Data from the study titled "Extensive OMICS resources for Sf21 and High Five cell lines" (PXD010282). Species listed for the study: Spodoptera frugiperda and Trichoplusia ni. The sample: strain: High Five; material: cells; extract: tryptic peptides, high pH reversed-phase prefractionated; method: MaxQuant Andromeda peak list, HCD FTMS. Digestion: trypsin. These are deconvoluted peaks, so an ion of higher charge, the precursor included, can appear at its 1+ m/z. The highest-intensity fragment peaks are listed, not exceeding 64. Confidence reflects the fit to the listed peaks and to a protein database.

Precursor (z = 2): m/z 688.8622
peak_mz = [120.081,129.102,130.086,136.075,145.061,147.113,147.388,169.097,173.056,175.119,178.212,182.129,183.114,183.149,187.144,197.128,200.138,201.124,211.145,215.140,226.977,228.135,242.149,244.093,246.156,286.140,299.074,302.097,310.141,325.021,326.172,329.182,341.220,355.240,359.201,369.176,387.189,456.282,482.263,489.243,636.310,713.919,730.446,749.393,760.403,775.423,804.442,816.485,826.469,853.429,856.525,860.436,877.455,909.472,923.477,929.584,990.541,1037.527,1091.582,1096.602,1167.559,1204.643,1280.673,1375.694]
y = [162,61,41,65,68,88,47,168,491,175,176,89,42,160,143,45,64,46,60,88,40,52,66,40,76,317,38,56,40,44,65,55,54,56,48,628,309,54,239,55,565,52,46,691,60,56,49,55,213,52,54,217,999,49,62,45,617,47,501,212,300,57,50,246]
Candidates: {"[+43.0058]-ELTLQIFNEAR": "90%"}
PTMs: carbamylation on the N-terminus | Molecular formula: C60H97N17O20 | Theoretical neutral mass: 1375.7096 Da | Precursor neutral mass: 1375.710 Da | Residues the ladder does not order: N8-E9
Peak identities: 120.081 (imm. F), 145.061 (a1), 173.056 (b1), 175.119 (y1), 187.144 (internal-LT-CO), 197.128 (internal-LT-H2O), 215.140 (internal-LT), 242.149 (internal-LQ), 244.093 (internal-NE), 246.156 (y2), 286.140 (b2), 369.176 (b3-H2O), 387.189 (b3), 456.282 (internal-LTLQ), 482.263 (b4-H2O), 489.243 (y4), 636.310 (y5), 749.393 (y6), 860.436 (y7-NH3), 877.455 (y7), 990.541 (y8), 1091.582 (y9)